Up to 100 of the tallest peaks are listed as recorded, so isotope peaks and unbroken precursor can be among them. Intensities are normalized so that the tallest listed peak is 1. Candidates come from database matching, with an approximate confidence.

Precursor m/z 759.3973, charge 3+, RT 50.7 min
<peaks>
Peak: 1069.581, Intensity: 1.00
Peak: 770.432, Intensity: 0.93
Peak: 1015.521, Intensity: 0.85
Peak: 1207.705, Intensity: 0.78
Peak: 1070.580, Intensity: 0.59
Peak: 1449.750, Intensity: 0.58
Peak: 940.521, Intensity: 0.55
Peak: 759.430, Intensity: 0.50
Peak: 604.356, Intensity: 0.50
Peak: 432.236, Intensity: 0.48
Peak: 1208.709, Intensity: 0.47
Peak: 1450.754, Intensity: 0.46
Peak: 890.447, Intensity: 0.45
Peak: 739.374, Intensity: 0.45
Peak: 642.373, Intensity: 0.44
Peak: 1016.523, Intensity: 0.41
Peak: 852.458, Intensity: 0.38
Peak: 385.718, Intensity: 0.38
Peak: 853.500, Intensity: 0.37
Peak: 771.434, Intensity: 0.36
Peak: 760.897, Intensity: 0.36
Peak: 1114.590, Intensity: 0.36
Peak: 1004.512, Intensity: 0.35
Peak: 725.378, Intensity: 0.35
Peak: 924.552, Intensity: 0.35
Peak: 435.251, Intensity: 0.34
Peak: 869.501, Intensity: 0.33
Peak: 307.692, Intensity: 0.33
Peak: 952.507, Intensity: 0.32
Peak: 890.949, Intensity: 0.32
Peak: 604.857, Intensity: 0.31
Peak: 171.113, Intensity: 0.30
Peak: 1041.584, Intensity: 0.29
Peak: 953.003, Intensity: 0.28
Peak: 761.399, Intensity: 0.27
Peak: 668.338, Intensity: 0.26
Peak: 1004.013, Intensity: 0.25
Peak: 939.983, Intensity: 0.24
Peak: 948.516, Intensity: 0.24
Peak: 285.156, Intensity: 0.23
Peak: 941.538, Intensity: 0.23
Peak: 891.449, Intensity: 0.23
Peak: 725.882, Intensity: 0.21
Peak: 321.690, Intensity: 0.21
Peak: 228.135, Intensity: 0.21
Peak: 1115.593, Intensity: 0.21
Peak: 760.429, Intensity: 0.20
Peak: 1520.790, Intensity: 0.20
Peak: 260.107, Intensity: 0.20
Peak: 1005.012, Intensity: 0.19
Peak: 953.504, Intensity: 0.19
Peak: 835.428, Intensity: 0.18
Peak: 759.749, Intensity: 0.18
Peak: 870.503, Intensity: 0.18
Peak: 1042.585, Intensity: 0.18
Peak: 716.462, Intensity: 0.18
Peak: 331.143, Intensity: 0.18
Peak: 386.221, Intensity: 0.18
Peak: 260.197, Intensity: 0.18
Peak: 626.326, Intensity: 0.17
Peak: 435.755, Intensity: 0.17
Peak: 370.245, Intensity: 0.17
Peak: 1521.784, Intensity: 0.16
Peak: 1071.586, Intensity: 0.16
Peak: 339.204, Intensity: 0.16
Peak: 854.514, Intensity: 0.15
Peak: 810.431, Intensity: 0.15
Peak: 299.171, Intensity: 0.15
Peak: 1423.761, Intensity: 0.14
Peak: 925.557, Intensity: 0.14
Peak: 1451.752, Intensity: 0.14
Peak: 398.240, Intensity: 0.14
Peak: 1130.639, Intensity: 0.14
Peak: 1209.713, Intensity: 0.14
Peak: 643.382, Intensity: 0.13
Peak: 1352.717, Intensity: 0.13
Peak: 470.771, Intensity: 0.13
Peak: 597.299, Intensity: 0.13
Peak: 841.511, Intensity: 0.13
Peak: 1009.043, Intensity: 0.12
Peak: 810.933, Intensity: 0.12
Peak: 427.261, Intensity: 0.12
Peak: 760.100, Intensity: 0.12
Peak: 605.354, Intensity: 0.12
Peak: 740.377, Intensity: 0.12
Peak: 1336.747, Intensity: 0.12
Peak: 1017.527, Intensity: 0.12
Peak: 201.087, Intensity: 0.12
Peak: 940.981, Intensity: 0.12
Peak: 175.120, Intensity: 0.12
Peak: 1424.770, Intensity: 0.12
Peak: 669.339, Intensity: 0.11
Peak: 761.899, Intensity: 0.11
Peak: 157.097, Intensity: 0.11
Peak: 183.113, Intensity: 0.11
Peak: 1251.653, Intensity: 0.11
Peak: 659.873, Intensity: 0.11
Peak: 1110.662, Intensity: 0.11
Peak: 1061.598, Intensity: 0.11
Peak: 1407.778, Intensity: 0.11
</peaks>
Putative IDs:
  LGVGAVC[Carbamidomethyl]VAPTHVYLAAASTYR (confident, 99%)
Modified residues: carbamidomethylation on C7; Calculated mass: 2275.1783 Da; Error: -3.6 ppm; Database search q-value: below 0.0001; Organism: Frankia alni
Identified fragments:
- y(9), 1015.52
- y(13), 1449.75
- y(13) M+1, 1450.75
- y(16)++, 890.45
- y(7), 739.37
- y(9) M+1, 1016.52
- y(8), 852.46
- y(10), 1114.59
- y(19)++ M+1, 1004.51
- y(13)++, 725.38
- y(16)++ M+1, 890.95
- b(2), 171.11
- y(6), 668.34
- y(19)++, 1004.01
- y(17)++, 939.98
- internal-GVGA, 285.16
- y(16)++ M+2, 891.45
- y(13)++ M+1, 725.88
- internal-VGA, 228.14
- y(10) M+1, 1115.59
- y(14), 1520.79
- y(19)++ M+2, 1005.01
- y(8)-NH3, 835.43
- internal-AVC[Carbamidomethyl], 331.14
- y(11)++, 626.33
- a(5), 370.25
- y(14) M+1, 1521.78
- y(15)++, 810.43
- y(13) M+2, 1451.75
- b(5), 398.24
- y(5), 597.30
- y(15)++ M+1, 810.93
- y(7) M+1, 740.38
- y(9) M+2, 1017.53
- y(1), 175.12
- y(6) M+1, 669.34
- y(11), 1251.65
Probable second peptide in the scan: RFQPIQVAEPSVAHTIEILK, charge 3, m/z 759.43; its peaks: y(2) 260.20, b(3) 432.24, b(5) 642.37, b(6) 770.43, b(7) 869.50, y(8) 924.55, b(9) 1069.58, y(11) 1207.71, y(12) 1336.75, y(13) 1407.78, b(13) 1423.76

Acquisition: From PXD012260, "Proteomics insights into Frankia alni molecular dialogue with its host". The sample was obtained from Frankia alni ACN14a. Sample conditions: strain: ACN14a. Proteins were digested with trypsin. Acquisition was done on Q Exactive.